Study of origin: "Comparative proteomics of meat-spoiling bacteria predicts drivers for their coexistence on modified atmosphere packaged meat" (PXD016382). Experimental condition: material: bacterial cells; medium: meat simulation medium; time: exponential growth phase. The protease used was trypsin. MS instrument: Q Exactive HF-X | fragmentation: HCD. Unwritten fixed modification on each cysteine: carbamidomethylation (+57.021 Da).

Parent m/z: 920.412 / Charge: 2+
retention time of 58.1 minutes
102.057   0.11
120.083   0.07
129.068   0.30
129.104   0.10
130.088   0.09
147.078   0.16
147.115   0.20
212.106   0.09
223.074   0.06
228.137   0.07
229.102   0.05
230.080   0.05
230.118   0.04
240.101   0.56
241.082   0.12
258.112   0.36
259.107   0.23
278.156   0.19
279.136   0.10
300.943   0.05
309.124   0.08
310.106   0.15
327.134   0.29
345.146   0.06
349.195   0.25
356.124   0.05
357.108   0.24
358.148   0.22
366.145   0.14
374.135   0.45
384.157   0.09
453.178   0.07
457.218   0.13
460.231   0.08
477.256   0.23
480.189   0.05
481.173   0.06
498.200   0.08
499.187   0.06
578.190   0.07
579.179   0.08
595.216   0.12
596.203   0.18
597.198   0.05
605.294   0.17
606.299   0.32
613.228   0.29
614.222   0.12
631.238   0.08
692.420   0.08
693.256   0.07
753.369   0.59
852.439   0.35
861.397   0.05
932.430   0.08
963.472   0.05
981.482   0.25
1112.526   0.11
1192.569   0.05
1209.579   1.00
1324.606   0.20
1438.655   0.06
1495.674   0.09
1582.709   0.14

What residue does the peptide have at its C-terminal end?
K (lysine).

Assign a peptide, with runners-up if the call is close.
{"EQSGNDPMEVFEQAMK": "very high, 99%"}

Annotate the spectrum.
  1209.579 y10+
  753.369 y6+
  240.101 b2-H2O+
  374.135 int SGND
  258.112 b2+
  852.439 y7+
  606.299 y5+
  327.134 b3-H2O+
  613.228 b6-H2O+
  981.482 y8+
  349.195 y3+
  259.107 int SGN
  477.256 y4+
  358.148 int PME
  1324.606 y11+
  147.115 y1+
  278.156 y2+
  605.294 y10++
  1582.709 y14+
  457.218 int PMEV
  241.082 b2-NH3+
  102.057 a1+
  1112.526 y9+
  129.104 y1-H2O+
  130.088 y1-NH3+
  1495.674 y13+
  384.157 b4-H2O+
  498.200 b5-H2O+
  460.231 y4-NH3+
  631.238 b6+
  120.083 imm F
  345.146 b3+
  499.187 b5-NH3+
  1438.655 y12+
  229.102 int PM
  230.080 int ND
  963.472 y8-H2O+
  230.118 a2+

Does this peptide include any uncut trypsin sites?
None were missed.